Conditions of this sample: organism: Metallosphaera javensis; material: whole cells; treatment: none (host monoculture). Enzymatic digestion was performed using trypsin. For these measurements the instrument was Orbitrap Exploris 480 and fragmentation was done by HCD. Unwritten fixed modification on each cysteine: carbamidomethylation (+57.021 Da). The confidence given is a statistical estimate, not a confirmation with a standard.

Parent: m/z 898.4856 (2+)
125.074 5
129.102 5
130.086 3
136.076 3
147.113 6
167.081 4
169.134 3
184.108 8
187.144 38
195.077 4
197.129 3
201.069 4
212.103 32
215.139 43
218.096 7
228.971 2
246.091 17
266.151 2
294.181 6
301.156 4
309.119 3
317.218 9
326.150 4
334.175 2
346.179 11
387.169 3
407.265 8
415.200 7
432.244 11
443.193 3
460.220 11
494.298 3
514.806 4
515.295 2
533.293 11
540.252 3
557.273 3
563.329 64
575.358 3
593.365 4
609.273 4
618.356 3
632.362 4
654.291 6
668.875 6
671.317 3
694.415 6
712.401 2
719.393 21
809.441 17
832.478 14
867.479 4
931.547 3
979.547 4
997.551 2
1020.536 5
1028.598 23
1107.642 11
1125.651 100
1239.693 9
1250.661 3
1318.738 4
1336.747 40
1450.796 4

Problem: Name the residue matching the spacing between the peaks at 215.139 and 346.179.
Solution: The separation is 131.040, consistent with methionine (M) at residue mass 131.040.

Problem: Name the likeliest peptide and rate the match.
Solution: TLMNPNPPIISVSDGLK, near certain, 99%

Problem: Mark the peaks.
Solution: 129.10 y1-H2O, 130.09 y1-NH3, 147.11 y1, 184.11 int(NP-CO), 187.14 a2, 197.13 b2-H2O, 212.10 int(NP), 215.14 b2, 218.10 int(MN-CO), 246.09 int(MN), 317.22 y3, 346.18 b3, 432.24 y4, 443.19 b4-NH3, 460.22 b4, 514.81 y10 2+, 540.25 b5-NH3, 557.27 b5, 563.33 y11 2+, 654.29 b6-NH3, 668.88 y13 2+, 671.32 b6, 931.55 y9, 1028.60 y10, 1107.64 y11-H2O, 1125.65 y11, 1239.69 y12, 1318.74 y13-H2O, 1336.75 y13, 1450.80 y14

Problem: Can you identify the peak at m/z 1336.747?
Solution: The peak at m/z 1336.747 belongs to y13, i.e. the last 13 residues (PNPPIISVSDGLK), charge 1+.

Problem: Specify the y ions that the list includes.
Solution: y1, y3, y4, y9, y10, y11, y12, y13 and y14.

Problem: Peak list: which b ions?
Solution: b2, b3, b4, b5 and b6.

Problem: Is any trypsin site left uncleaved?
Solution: None.